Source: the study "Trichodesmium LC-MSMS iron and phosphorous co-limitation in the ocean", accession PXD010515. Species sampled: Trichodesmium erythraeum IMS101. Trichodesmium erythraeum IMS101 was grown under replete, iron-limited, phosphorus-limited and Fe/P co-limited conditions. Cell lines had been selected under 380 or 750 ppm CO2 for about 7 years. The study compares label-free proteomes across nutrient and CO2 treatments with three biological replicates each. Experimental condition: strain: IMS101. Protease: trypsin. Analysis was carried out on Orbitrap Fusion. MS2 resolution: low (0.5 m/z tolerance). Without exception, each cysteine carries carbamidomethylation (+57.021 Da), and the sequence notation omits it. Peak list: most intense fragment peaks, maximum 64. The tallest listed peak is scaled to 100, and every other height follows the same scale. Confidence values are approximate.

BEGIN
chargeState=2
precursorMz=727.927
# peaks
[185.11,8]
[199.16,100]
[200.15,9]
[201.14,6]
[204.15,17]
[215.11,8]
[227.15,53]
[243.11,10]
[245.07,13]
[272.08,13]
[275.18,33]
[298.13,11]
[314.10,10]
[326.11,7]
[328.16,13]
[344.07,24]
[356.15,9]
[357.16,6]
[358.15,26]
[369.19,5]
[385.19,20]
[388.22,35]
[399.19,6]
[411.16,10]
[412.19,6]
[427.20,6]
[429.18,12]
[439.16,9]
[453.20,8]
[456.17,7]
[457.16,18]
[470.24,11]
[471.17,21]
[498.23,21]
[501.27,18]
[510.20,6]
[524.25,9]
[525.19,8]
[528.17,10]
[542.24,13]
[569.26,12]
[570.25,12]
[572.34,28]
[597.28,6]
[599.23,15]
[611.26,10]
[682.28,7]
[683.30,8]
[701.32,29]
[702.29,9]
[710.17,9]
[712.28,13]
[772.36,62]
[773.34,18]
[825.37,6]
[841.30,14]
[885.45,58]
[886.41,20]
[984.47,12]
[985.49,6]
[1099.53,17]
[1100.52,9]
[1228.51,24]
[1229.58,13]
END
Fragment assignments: 204.15: y(2), 275.18: y(3), 388.22: y(4), 501.27: y(5), 572.34: y(6), 701.32: y(7), 772.36: y(8), 885.45: y(9), 984.47: y(10), 1099.53: y(11), 1228.51: y(12), 227.15: b(2), 356.15: b(3), 471.17: b(4), 570.25: b(5), 683.30: b(6), 453.20: b(4)-H2O, 199.16: a(2), 328.16: a(3), 542.24: a(5), 702.29: y(7) M+1, 773.34: y(8) M+1, 886.41: y(9) M+1, 985.49: y(10) M+1, 1100.52: y(11) M+1, 1229.58: y(12) M+1
Ranking:
1. LLEDVLAEALLAGK: 0.99
Mods: none
Chemical formula: C66H115N15O21
Protein's organism: Trichodesmium erythraeum